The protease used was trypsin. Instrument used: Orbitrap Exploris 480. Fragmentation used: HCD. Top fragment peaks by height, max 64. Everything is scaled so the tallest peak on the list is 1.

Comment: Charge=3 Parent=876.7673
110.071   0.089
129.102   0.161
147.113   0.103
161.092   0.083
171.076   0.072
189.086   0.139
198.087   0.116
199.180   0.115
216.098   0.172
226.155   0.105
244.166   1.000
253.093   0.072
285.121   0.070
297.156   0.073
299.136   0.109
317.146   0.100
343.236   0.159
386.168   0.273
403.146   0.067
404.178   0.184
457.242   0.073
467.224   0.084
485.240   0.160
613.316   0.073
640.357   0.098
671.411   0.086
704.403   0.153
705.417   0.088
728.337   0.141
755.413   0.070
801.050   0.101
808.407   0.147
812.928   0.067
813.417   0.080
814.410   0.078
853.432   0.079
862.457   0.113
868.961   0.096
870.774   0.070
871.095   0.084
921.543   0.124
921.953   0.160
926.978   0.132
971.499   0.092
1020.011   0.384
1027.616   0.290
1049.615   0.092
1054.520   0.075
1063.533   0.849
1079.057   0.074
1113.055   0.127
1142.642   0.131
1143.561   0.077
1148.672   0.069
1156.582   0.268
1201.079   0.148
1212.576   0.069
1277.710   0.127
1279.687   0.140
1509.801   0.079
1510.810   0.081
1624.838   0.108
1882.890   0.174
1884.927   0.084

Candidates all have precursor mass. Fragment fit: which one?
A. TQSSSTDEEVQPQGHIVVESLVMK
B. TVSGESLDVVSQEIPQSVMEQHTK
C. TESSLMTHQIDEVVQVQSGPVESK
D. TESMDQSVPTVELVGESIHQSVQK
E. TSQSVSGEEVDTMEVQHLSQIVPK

E

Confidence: high
Interpreted peaks: y1 +K (147.113), y2 +P (244.166), y3 +V (343.236), y6 +SQI (671.411), y8 +HL (921.543), y9 +Q (1049.615), y10 +V (1148.672), y11 +E (1277.710), y13 +TM (1509.801), y13++ (755.413), y14 +D (1624.838), y14++ (812.928), y15++ +V (862.457), y16++ +E (926.978), y18++ +GE (1020.011), y19++ +S (1063.533), y20++ +V (1113.055), y21++ +S (1156.582), b2 +TS (189.086), b3 +Q (317.146), b4 +S (404.178), y1-H2O (129.102), y2-H2O (226.155), y19-H2O++ (1054.520), b2-H2O (171.076), b3-H2O (299.136), b4-H2O (386.168), b5-H2O (485.240), a2 (161.092), p-H2O+++ (870.774), p-NH3+++ (871.095), int(SQ-H2O) (198.087), int(SQ) (216.098), int(SGEE) (403.146), Imm-H (110.071), y13 isotope (1510.810)